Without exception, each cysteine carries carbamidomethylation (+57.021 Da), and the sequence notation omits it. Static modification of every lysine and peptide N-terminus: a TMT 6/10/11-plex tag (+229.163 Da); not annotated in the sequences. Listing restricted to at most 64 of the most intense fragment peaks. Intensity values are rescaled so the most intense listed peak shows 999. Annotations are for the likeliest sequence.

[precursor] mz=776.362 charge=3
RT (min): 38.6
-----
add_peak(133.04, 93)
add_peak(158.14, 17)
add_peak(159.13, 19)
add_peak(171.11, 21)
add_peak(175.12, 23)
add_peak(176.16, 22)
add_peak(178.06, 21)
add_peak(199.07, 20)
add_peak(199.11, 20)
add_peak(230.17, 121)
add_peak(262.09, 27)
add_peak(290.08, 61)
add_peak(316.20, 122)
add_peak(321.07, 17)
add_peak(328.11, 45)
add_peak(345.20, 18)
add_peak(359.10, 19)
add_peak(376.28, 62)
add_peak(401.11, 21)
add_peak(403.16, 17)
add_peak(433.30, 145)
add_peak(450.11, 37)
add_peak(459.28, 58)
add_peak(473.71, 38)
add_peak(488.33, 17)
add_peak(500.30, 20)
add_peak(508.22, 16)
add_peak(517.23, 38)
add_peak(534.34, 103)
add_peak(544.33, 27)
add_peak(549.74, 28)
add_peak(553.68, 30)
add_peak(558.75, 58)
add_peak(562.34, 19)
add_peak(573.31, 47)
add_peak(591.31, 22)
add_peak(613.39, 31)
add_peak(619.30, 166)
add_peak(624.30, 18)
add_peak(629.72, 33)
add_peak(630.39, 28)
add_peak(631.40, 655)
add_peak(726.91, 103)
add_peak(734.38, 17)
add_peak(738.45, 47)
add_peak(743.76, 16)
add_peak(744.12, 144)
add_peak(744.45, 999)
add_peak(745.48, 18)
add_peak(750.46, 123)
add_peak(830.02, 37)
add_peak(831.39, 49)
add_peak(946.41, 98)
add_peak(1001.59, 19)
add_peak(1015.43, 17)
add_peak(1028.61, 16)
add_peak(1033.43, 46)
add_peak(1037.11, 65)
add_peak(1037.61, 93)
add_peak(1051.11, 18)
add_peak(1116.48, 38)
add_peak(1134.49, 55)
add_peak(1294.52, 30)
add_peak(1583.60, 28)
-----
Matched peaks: {"376.28": "y1+", "433.30": "y2+", "534.34": "y3+", "631.40": "y4+", "316.20": "y4++", "459.28": "b2+", "619.30": "b3+", "831.39": "b5+", "946.41": "b6+", "1134.49": "b8+", "1294.52": "b9+", "1583.60": "b11+", "613.39": "y4-H2O+", "1015.43": "b7-H2O+", "1116.48": "b8-H2O+", "591.31": "a3+", "328.11": "int. PDD", "403.16": "int. CEL", "450.11": "int. CCE", "133.04": "immonium C(cam)", "230.17": "intact tag"}
Likeliest peptide: TQCPDDSTCCELPTGK (secure)
Chemical formula: C88[13C]8H157N23[15N]2O35S3
Calculated mass: 2326.0645 Da
Explained intensity: 44%
Bond coverage: 11 of 15
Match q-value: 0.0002
From protein: Progranulin (Grn, P28798)
Location: 212-227
Protein's organism: Mus musculus

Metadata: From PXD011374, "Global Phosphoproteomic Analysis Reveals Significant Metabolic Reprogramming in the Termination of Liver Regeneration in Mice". Sample species: Mus musculus. Sample details: material: liver; extract: phosphopeptides (IMAC enrichment). Protease for the digest: trypsin. Mass spectrometer Q Exactive Plus, fragmentation HCD.